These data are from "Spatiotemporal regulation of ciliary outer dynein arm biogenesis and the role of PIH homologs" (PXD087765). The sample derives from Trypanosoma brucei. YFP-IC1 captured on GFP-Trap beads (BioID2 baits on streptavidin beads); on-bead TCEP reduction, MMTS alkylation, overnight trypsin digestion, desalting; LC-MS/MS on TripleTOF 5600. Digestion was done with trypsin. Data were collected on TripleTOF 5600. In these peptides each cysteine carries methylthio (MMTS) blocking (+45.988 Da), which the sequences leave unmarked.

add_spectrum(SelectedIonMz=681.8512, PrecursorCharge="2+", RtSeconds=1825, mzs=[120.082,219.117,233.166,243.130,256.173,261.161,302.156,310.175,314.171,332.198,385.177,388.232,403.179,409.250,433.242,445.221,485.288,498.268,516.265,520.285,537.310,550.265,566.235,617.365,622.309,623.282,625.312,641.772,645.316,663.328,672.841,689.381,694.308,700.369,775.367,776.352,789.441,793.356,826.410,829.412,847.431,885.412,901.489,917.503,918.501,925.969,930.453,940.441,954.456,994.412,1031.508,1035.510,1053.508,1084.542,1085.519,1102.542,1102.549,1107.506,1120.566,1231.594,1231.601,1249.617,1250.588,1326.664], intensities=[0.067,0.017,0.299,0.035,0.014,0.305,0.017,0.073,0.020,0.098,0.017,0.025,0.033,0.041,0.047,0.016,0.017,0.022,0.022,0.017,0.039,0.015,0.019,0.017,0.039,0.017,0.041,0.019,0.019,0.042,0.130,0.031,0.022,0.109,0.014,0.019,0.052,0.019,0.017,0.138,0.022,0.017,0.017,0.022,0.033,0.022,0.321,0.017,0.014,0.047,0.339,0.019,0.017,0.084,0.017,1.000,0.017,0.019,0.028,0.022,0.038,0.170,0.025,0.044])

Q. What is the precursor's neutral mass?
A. The value is 1361.688 Da, the product of (m/z − 1.00728) and 2.

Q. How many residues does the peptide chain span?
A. It contains 11 residues.

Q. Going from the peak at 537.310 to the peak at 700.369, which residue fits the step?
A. The match is tyrosine (Y): gap 163.059, residue mass 163.063.

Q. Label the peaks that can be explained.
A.
310.175 y2
409.250 y3
537.310 y4
700.369 y5
829.412 y6
930.453 y7
1031.508 y8
516.265 y8^2+
1102.542 y9
1249.617 y10
625.312 y10^2+
261.161 b2
332.198 b3
433.242 b4
663.328 b6
826.410 b7
954.456 b8
1053.508 b9
520.285 y4-17
1084.542 y9-18
1085.519 y9-17
1231.601 y10-18
645.316 b6-18
1035.510 b9-18
233.166 a2
672.841 p-18^2+
219.117 int(FA)
403.179 int(ATTE)
120.082 imm F

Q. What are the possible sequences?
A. IFATTEYQVYK (0.99)